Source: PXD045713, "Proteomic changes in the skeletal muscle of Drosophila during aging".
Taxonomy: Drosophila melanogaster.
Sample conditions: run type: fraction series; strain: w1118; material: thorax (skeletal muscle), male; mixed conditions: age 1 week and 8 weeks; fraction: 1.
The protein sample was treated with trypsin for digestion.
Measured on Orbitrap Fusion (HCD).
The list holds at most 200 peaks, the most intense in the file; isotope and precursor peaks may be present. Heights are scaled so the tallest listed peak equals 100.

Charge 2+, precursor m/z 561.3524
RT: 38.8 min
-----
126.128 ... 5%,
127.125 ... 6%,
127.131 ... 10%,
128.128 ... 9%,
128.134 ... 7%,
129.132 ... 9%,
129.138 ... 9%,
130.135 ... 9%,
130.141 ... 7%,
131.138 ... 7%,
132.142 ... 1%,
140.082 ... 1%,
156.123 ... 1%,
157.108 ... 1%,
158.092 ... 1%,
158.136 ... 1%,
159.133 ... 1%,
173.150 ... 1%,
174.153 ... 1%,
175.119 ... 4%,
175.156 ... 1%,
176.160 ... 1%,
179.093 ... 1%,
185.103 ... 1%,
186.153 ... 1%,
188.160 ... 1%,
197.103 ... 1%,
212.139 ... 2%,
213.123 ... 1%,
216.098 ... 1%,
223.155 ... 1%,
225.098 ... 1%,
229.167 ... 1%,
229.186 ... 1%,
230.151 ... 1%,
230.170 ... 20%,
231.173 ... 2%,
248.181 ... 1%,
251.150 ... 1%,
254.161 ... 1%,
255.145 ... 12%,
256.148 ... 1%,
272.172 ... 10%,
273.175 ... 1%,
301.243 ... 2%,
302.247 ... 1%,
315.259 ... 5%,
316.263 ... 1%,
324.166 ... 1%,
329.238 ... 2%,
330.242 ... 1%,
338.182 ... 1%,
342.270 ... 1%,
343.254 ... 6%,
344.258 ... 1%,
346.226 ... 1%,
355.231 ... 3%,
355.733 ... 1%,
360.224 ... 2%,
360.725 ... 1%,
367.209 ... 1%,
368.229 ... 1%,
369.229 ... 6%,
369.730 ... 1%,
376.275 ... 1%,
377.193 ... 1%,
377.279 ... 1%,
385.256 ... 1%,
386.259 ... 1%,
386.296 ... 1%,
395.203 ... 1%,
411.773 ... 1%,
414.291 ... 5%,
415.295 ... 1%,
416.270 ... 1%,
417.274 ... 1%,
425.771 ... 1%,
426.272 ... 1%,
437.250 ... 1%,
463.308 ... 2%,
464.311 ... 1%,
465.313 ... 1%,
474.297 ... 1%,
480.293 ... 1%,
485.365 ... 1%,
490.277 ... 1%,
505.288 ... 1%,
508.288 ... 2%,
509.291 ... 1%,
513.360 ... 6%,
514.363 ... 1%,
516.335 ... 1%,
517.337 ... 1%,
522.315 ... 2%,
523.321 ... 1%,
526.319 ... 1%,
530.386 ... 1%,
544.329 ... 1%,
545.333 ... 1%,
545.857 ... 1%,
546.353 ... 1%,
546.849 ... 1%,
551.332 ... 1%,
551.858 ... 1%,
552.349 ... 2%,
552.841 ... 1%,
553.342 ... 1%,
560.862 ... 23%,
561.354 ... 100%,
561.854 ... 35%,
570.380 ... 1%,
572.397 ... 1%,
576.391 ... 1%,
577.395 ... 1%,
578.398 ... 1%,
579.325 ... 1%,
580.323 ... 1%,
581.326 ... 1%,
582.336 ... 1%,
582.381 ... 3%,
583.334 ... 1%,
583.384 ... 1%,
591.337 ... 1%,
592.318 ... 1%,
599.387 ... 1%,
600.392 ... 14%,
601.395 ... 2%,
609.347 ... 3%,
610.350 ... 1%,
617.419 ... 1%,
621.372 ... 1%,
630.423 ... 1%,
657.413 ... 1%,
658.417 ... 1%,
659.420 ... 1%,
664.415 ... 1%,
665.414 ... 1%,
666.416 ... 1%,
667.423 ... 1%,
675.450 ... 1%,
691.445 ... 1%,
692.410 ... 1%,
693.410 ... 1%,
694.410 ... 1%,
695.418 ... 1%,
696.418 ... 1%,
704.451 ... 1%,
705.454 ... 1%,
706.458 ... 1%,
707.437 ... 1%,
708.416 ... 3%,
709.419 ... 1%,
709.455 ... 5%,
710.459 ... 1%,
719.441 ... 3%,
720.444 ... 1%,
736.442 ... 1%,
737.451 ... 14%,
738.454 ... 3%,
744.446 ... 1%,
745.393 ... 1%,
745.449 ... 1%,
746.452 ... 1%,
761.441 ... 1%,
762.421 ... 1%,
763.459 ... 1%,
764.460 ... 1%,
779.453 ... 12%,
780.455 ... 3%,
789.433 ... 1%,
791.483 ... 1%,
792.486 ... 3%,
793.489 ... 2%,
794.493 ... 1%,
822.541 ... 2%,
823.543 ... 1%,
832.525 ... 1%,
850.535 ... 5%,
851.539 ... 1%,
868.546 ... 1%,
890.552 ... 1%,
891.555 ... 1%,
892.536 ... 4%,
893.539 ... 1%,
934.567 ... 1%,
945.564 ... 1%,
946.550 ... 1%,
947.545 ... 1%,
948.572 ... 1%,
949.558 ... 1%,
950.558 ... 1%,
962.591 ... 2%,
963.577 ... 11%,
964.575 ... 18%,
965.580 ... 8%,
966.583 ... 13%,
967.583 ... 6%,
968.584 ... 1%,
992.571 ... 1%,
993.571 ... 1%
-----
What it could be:
- (tmt)-IAVSHIPR, 99%
Monoisotopic mass: 1120.6920 Da | Error: -1.5 ppm | Intensity explained: 72% | Protein match: Globin (glob1, Q9U1K3) | Species: Drosophila melanogaster
Peak labels: 126.128: reporter, 127.125: reporter, 127.131: reporter, 128.128: reporter, 128.134: reporter, 129.132: reporter, 129.138: reporter, 130.135: reporter, 130.141: reporter, 131.138: reporter, 132.142: reporter 13C, 157.108: y1-H2O, 158.092: y1-NH3, 175.119: y1, 197.103: internal-SH-CO, 223.155: internal-HI-CO, 225.098: internal-SH, 230.170: intact tag, 231.173: intact tag 13C, 251.150: internal-HI, 254.161: y2-H2O, 255.145: y2-NH3, 256.148: y2-NH3 13C, 272.172: y2, 273.175: y2 13C, 315.259: a1, 316.263: a1 13C, 324.166: internal-VSH, 338.182: internal-SHI, 343.254: b1, 344.258: b1 13C, 360.224: b5-H2O²⁺, 360.725: b5-H2O²⁺ 13C, 368.229: y3-NH3, 369.229: b5²⁺, 369.730: b5²⁺ 13C, 385.256: y3, 386.259: y3 13C, 386.296: a2, 395.203: internal-AVSH, 414.291: b2, 415.295: b2 13C, 425.771: b6²⁺, 426.272: b6²⁺ 13C, 437.250: internal-VSHI, 474.297: b7²⁺, 485.365: a3, 505.288: y4-NH3, 513.360: b3, 514.363: b3 13C, 522.315: y4, 523.321: y4 13C, 552.349: precursor-H2O²⁺, 552.841: precursor-NH3²⁺, 553.342: precursor-NH3²⁺ 13C, 561.354: precursor²⁺, 561.854: precursor²⁺ 13C, 572.397: a4, 582.381: b4-H2O, 583.384: b4-H2O 13C, 591.337: y5-H2O, 592.318: y5-NH3, 600.392: b4, 601.395: b4 13C, 609.347: y5, 610.350: y5 13C, 708.416: y6, 709.419: y6 13C, 709.455: a5, 710.459: a5 13C, 719.441: b5-H2O, 720.444: b5-H2O 13C, 737.451: b5, 738.454: b5 13C, 761.441: y7-H2O, 762.421: y7-NH3, 779.453: y7, 780.455: y7 13C, 822.541: a6, 823.543: a6 13C, 832.525: b6-H2O, 850.535: b6, 851.539: b6 13C